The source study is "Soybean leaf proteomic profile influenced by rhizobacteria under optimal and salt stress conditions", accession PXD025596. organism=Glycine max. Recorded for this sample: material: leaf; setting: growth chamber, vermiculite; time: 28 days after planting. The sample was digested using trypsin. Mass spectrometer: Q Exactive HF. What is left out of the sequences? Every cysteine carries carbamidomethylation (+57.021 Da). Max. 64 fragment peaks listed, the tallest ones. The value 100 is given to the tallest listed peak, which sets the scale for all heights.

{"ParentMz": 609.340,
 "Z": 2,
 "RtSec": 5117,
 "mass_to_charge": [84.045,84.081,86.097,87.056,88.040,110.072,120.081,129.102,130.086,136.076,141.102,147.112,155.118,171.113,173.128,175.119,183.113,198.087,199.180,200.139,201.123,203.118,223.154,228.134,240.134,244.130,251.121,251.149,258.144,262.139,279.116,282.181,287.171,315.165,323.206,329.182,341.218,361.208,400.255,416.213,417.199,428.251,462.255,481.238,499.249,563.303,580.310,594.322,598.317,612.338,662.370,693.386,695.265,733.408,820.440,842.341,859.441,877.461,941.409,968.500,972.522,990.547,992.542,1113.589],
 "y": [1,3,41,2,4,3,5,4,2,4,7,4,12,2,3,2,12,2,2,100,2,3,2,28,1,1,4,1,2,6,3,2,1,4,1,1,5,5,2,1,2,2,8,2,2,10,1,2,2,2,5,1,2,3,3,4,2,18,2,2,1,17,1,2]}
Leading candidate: NILGSAVTTVDK
Confidence: 0.99
PTMs: none; Share of listed intensity explained: 77%; Bonds covered: 10 of 11; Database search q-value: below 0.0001; Source protein: Non-specific lipid-transfer protein (LOC100798112, C6SWY4); Species: Glycine max; Observed mass: 1216.665 Da; Order not fixed by the main ion series: N1-I2
Fragment ions:
| m/z | ion |
|---|---|
| 147.112 | y(1) |
| 262.139 | y(2) |
| 361.208 | y(3) |
| 462.255 | y(4) |
| 563.303 | y(5) |
| 662.370 | y(6) |
| 733.408 | y(7) |
| 820.440 | y(8) |
| 877.461 | y(9) |
| 990.547 | y(10) |
| 228.134 | b(2) |
| 341.218 | b(3) |
| 129.102 | y(1)-H2O |
| 130.086 | y(1)-NH3 |
| 244.130 | y(2)-H2O |
| 323.206 | b(3)-H2O |
| 87.056 | a(1) |
| 200.139 | a(2) |
| 171.113 | int. LG |
| 173.128 | int. VT-CO |
| 183.113 | int. VT-H2O |
| 201.123 | int. VT |
| 240.134 | int. LGS-H2O |
| 258.144 | int. LGS |
| 315.165 | int. GSAV |
| 329.182 | int. LGSA |
| 417.199 | int. TTVD |
| 84.081 | imm(K-NH3) |
| 86.097 | imm(L/I) |
| 88.040 | imm(D) |